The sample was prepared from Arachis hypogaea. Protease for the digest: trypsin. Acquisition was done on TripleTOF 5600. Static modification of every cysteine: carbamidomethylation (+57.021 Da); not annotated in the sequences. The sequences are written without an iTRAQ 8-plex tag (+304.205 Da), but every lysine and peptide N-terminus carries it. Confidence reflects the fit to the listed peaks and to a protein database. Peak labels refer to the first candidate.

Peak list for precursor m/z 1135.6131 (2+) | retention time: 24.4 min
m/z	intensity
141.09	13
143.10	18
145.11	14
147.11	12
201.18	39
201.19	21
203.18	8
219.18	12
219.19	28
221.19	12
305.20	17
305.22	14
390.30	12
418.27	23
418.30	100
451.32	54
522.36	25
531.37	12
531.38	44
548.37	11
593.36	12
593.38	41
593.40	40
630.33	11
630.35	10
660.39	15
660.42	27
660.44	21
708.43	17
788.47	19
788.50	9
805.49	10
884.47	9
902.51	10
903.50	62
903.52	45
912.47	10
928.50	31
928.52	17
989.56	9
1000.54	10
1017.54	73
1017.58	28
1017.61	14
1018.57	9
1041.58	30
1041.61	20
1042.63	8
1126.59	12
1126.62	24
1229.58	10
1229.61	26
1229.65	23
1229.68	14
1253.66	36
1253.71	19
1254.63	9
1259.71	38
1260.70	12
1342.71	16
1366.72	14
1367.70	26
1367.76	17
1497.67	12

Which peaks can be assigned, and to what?
451.32 y1; 522.36 y2; 593.40 y3; 928.50 y6; 1041.58 y7; 1253.66 y9; 1367.70 y10; 418.30 b1; 531.38 b2; 660.42 b3; 788.50 b4; 903.50 b5; 1017.54 b6; 1229.61 b8; 1342.71 b9; 1000.54 b6-NH3; 390.30 a1; 1126.62 prec-H2O^2

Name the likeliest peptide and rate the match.
- LLEQDNPDLGYDAAK - 99%

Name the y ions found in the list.
y1, y2, y3, y6, y7, y9 and y10.